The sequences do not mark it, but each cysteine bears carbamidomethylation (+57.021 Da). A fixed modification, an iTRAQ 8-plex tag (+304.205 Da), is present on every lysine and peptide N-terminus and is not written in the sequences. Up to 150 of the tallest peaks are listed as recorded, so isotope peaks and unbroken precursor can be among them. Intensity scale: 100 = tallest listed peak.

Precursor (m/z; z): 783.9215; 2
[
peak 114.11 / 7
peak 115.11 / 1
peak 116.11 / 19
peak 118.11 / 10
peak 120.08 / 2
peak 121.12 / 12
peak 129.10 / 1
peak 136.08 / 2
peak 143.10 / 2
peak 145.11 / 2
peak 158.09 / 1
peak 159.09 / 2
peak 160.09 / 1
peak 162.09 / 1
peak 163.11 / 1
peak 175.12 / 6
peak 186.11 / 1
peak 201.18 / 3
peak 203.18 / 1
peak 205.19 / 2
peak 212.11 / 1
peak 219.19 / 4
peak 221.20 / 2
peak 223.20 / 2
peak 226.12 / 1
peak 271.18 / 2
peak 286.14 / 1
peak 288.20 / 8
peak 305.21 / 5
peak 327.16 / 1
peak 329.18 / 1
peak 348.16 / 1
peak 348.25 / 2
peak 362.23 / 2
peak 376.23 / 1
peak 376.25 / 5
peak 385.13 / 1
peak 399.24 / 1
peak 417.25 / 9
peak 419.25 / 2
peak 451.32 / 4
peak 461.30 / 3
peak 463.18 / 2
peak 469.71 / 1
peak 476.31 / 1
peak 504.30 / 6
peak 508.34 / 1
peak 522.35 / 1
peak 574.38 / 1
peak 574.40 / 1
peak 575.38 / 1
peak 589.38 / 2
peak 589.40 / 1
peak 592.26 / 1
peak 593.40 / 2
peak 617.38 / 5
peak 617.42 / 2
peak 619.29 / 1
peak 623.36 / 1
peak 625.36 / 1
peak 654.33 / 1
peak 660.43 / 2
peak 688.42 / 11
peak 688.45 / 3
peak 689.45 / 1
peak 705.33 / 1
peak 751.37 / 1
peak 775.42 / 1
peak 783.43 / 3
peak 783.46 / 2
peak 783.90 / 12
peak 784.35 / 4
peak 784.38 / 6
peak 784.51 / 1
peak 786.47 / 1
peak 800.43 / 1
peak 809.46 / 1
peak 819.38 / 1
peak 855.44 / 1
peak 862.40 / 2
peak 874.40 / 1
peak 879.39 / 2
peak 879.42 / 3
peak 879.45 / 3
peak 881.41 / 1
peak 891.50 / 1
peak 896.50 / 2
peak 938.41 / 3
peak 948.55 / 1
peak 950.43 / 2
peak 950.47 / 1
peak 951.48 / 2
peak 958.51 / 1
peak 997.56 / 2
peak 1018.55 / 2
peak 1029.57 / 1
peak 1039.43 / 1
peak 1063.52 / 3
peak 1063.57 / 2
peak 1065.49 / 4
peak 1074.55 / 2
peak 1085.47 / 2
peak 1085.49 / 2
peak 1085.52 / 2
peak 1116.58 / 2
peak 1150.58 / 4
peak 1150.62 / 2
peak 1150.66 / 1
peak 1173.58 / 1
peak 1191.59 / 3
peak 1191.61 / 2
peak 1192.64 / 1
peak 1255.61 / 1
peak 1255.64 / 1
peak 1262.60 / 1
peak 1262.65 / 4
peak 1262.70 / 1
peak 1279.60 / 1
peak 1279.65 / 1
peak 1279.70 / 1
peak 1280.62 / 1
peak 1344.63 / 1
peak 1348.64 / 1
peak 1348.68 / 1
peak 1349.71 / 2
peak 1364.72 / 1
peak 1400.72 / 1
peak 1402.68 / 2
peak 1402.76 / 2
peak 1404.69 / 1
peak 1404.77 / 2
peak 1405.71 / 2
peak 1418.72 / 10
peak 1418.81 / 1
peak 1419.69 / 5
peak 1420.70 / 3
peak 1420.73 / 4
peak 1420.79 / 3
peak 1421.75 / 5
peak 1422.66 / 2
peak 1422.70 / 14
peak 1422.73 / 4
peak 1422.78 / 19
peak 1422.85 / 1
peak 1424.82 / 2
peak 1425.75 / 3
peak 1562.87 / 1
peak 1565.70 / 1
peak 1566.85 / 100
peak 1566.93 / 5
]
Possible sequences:
1. AQLAPYSDELR | firm
Modified residues: only the fixed ones
Formula: C62[13C]7H111N18[15N]O22
Matched intensity: 48%
From protein: Apolipoprotein A-I (APOA1, A0ABI7YH13)
Location: 234-244
Precursor neutral mass: 1565.828 Da
Peak labels:
* 175.12 = y1
* 288.20 = y2
* 417.25 = y3
* 879.42 = y7
* 950.47 = y8
* 1063.52 = y9
* 1191.61 = y10
* 376.25 = b1
* 504.30 = b2
* 617.38 = b3
* 688.42 = b4
* 948.55 = b6
* 1150.62 = b8
* 1279.65 = b9
* 158.09 = y1-NH3
* 271.18 = y2-NH3
* 399.24 = y3-H2O
* 862.40 = y7-NH3
* 1173.58 = y10-H2O
* 1018.55 = b7-NH3
* 1262.60 = b9-NH3
* 348.25 = a1
* 476.31 = a2
* 589.40 = a3
* 660.43 = a4
* 775.42 = parent-NH3++
* 1566.85 = parent
* 463.18 = internal PYSD
* 136.08 = Y immonium
* 305.21 = tag ion
* 114.11 = tag reporter
* 115.11 = tag reporter
* 116.11 = tag reporter
* 118.11 = tag reporter
* 121.12 = tag reporter

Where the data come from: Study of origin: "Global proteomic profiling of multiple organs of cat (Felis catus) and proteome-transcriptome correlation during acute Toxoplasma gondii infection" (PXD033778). Species: Felis catus. Cleaved with trypsin. Spectra from TripleTOF 5600.